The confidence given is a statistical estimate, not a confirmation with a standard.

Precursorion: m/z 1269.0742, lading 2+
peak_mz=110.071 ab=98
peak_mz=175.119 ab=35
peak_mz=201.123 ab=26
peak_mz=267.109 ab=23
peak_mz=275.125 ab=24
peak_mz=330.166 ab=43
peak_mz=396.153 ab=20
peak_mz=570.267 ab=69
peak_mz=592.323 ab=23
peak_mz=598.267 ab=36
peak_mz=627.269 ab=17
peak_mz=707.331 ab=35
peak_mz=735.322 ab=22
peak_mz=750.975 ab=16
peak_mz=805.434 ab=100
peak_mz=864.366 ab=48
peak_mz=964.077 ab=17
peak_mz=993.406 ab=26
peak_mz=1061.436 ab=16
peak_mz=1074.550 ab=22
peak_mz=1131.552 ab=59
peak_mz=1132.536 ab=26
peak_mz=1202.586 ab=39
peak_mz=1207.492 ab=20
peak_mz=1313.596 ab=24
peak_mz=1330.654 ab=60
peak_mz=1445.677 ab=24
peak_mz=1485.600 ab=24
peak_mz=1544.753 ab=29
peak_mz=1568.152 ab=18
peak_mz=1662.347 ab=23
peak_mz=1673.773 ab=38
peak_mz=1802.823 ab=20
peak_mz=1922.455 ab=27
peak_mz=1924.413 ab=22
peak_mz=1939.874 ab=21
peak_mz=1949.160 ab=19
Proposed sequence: TVEMHHEEVDQAGPGDNVGFNVR [secure, 99%]
Chemical formula: C106H161N33O38S | Calculated mass: 2536.1401 Da | Precursor mass error: -2.5 ppm | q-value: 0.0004 | Measured neutral mass: 2536.134 Da | Order not fixed by the main ion series: T1-V2, M4-H5, P14-D16, N17-V18, G19-V22
Explained peaks:
m/z 175.119: y1
m/z 592.323: y5
m/z 805.434: y7
m/z 1074.550: y10
m/z 1131.552: y11
m/z 1202.586: y12
m/z 1330.654: y13
m/z 1445.677: y14
m/z 1544.753: y15
m/z 1673.773: y16
m/z 1802.823: y17
m/z 1939.874: y18
m/z 201.123: b2
m/z 330.166: b3
m/z 598.267: b5
m/z 735.322: b6
m/z 864.366: b7
m/z 993.406: b8
m/z 1207.492: b10
m/z 570.267: a5
m/z 707.331: a6
m/z 267.109: internal HE
m/z 275.125: internal HH
m/z 396.153: internal HEE
m/z 110.071: Imm-H

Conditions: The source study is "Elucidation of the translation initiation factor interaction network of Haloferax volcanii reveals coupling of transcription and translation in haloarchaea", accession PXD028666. In terms of species, the sample is from Haloferax volcanii. Sample details: material: cytoplasmic extract, nickel affinity eluate; extract: His6-tag co-affinity isolation, tryptic digest. For digestion, trypsin was used. Acquisition details: instrument LTQ Orbitrap Velos, fragmentation HCD.